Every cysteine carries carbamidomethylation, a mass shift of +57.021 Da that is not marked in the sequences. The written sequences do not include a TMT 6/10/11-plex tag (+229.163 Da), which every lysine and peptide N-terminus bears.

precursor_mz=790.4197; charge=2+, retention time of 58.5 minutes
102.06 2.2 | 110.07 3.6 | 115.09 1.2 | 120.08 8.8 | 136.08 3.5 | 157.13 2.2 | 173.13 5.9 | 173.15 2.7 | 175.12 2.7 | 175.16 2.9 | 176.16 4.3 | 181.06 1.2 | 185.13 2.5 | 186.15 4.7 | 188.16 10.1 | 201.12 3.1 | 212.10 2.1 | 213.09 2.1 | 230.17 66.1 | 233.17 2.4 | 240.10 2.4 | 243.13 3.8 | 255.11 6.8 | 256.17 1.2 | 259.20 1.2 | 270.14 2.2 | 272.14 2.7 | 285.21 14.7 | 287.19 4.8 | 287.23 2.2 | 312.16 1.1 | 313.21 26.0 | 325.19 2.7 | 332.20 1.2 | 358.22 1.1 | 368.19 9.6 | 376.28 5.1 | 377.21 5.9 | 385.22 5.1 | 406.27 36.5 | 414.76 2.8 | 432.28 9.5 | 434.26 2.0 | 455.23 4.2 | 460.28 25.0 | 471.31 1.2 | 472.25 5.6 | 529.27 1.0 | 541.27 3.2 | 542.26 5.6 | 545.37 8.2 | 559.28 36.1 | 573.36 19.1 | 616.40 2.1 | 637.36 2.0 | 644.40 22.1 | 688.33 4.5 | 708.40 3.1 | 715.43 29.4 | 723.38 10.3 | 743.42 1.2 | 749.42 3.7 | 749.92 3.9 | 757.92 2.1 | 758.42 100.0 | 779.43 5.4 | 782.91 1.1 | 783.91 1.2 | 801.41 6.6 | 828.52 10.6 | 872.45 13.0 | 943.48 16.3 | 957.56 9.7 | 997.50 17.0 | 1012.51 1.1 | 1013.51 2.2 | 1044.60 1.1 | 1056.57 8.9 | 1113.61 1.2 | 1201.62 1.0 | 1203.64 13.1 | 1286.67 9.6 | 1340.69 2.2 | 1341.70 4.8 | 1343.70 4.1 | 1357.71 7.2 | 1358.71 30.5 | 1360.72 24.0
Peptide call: M(+15.99)FLAALESSLD(-18.01)R 90%
Chemical formula: C67[13C]4H115N16[15N]O21S | Error: -1.9 ppm | Share of listed intensity explained: 59% | Organism: Mus musculus | Order not fixed by the main ion series: none
Peak annotations:
ion	m/z
imm. E	102.06
imm. F	120.08
y1	175.12
cleaved tag	230.17
y2-17	255.11
internal LAA	256.17
y2	272.14
internal FLA	332.20
y3-17	368.19
b1	377.21
y3	385.22
y4-17	455.23
b2-64	460.28
y4	472.25
y5-18	541.27
y5-17	542.26
y5	559.28
b3-64	573.36
b3	637.36
b4-64	644.40
y6	688.33
b4	708.40
b5-64	715.43
precursor-64^2+	758.42
b5	779.43
y7	801.41
b6-64	828.52
y8	872.45
y9	943.48
b7-64	957.56
b8-64	1044.60
y10	1056.57
y11	1203.64

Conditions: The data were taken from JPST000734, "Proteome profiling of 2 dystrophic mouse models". The sample was taken from Mus musculus. Conditions of this sample: strain: C57BL/6 background; material: tibialis anterior muscle; health: mixed: healthy and Duchenne muscular dystrophy models; multiplexed genotypes: wild type, mdx, mdx52 (3 mice each); fraction: IEF fraction 42. Digestion: trypsin. The measurements used Q Exactive as the mass spectrometer and HCD for fragmentation.